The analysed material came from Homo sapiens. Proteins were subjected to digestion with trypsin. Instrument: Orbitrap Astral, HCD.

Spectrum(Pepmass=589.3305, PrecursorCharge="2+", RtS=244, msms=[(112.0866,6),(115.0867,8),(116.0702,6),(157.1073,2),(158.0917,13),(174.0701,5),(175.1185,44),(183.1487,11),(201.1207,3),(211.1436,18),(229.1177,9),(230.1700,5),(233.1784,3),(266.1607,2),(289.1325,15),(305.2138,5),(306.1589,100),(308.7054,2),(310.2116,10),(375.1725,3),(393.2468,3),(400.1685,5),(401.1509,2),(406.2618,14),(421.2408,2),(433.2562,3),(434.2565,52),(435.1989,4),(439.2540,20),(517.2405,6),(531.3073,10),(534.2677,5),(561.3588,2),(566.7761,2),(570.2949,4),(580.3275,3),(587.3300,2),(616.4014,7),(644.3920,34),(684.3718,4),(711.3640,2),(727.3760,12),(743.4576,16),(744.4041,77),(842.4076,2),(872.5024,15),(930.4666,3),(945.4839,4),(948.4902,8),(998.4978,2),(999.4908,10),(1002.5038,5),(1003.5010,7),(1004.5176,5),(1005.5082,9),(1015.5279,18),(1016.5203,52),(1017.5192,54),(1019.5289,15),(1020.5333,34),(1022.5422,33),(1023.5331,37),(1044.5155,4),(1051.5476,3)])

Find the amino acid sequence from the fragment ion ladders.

The neutral mass is 1176.646 Da for the 2+ precursor at m/z 589.3305.

y series (read from the C-terminus; start 19.018, water plus a proton):
y1 175.1185: +156.1007 = R
y2 306.1589: +131.0404 = M
y3 435.1989: +129.0400 = E
y4 534.2677: +99.0688 = V
y6 744.4041: +210.1364 = possibly L/I + P
Going from the last y ion to the whole peptide (MH+): 433.25 = E with the terminal +304.21

b ladder as read from the N-terminus, with a proton (1.007) as the base:
b1 434.2565: +433.2492 = E with the terminal +304.21
b2 531.3073: +97.0508 = P
b3 644.3920: +113.0847 = L/I
b4 743.4576: +99.0656 = V
b5 872.5024: +129.0448 = E
Between the last b ion and the whole peptide (MH+ - H2O): 287.14 = possibly M + R, or T + W

[TMTpro]-EPIVEMR matches; calculated mass 1176.650 Da. Caveat: nothing in these steps tells L from I.

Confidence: 0.99
What each peak is: imm. R-NH3 (112.09); y(1)-H2O (157.11); y(1)-NH3 (158.09); y(1) (175.12); PI-CO internal (183.15); VE-CO internal (201.12); PI internal (211.14); VE internal (229.12); y(2)-NH3 (289.13); cleaved tag (305.21); y(2) (306.16); PIV internal (310.21); a(1) (406.26); b(1) (434.26); y(3) (435.20); PIVE internal (439.25); y(4)-NH3 (517.24); b(2) (531.31); y(4) (534.27); PIVEM internal (570.29); precursor-H2O 2+ (580.33); a(3) (616.40); b(3) (644.39); y(6)-NH3 (727.38); b(4) (743.46); y(6) (744.40); b(5) (872.50)